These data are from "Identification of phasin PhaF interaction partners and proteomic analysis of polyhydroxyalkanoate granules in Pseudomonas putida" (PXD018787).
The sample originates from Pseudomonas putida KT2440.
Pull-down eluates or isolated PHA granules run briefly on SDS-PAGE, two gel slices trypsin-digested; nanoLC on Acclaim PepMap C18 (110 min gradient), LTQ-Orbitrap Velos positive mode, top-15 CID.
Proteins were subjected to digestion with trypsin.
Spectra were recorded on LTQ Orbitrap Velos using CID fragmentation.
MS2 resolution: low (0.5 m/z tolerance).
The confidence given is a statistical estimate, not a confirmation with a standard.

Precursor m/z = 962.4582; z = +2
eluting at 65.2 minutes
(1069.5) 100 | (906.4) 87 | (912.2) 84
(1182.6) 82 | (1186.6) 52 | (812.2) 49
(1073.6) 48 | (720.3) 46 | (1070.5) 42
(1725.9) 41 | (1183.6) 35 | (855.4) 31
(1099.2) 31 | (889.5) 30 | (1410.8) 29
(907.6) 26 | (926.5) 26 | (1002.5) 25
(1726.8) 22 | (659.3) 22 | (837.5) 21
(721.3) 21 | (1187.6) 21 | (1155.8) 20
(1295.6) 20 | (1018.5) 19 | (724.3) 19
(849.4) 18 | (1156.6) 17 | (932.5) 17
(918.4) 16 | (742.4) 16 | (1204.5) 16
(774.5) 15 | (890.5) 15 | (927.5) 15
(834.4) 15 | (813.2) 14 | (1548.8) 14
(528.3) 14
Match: TPPAFDILYWNAD[Carbamidomethyl]STR [70%]
Measured neutral mass: 1922.902 Da
Identified fragments: y8 = 1069.5, y7 = 906.4, y15++ = 912.2, y9 = 1182.6, b10-H2O = 1186.6, y6 = 720.3, y8 isotope = 1070.5, y14 = 1725.9, y9 isotope = 1183.6, b8 = 855.4, y7-NH3 = 889.5, y11 = 1410.8, y7 isotope = 907.6, y14 isotope = 1726.8, b8-H2O = 837.5, y6 isotope = 721.3, b10-H2O isotope = 1187.6, y10 = 1295.6, b9 = 1018.5, b7-H2O = 724.3, b7 = 742.4, b10 = 1204.5, y7-NH3 isotope = 890.5